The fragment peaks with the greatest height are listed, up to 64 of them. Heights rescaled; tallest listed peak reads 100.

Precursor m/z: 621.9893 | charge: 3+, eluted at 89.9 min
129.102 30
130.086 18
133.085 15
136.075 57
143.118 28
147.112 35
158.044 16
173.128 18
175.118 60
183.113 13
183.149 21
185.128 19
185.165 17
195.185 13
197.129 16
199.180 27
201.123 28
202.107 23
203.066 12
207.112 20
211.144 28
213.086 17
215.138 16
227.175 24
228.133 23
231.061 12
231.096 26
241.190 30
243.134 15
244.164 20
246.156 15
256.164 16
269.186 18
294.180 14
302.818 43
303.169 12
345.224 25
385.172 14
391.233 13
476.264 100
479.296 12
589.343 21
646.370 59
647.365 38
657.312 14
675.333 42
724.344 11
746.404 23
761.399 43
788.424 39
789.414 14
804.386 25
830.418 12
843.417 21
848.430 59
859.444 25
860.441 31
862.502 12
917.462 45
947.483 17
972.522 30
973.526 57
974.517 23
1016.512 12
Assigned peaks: no ion series assigned
Assignment: none found

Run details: In terms of species, the sample is from Mus musculus. Conditions of this sample: strain: C57BL/6; material: jejunum enterocytes. Proteins were cut into peptides with trypsin. Fragmentation method: HCD.